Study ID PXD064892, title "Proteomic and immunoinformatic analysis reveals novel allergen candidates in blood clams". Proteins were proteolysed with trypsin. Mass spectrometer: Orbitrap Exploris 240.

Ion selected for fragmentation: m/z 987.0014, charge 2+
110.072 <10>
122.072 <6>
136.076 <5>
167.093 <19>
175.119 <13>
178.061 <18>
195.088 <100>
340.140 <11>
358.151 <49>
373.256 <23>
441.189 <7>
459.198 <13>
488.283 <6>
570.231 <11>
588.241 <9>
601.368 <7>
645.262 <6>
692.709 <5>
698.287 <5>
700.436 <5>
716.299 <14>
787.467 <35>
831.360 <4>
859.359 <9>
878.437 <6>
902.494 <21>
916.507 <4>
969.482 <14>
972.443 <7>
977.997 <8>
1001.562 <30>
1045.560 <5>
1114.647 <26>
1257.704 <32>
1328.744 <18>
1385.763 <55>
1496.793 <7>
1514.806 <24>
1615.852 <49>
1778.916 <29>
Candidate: GHYTEGAELVESVLDVVR (85%); GHYTEGAELVESVIDVVR (15%)
Leucine and isoleucine cannot be told apart here.
Modifications: none
Chemical formula: C86H137N23O30
Theoretical neutral mass: 1971.9902 Da
Explained intensity: 79%
Observed mass: 1971.988 Da
Matched peaks under the best match:
110.072 <10> (immonium H)
122.072 <6> (unassigned)
136.076 <5> (immonium Y)
167.093 <19> (a2)
175.119 <13> (y1)
178.061 <18> (unassigned)
195.088 <100> (b2)
340.140 <11> (b3-H2O)
358.151 <49> (b3)
373.256 <23> (y3)
441.189 <7> (b4-H2O)
459.198 <13> (b4)
488.283 <6> (y4)
570.231 <11> (b5-H2O)
588.241 <9> (b5)
601.368 <7> (y5)
645.262 <6> (b6)
692.709 <5> (unassigned)
698.287 <5> (b7-H2O)
700.436 <5> (y6)
716.299 <14> (b7)
787.467 <35> (y7)
831.360 <4> (unassigned)
859.359 <9> (unassigned)
878.437 <6> (unassigned)
902.494 <21> (unassigned)
916.507 <4> (y8)
969.482 <14> (unassigned)
972.443 <7> (unassigned)
977.997 <8> (precursor-H2O 2+)
1001.562 <30> (unassigned)
1045.560 <5> (unassigned)
1114.647 <26> (unassigned)
1257.704 <32> (y11)
1328.744 <18> (y12)
1385.763 <55> (y13)
1496.793 <7> (y14-H2O)
1514.806 <24> (y14)
1615.852 <49> (y15)
1778.916 <29> (y16)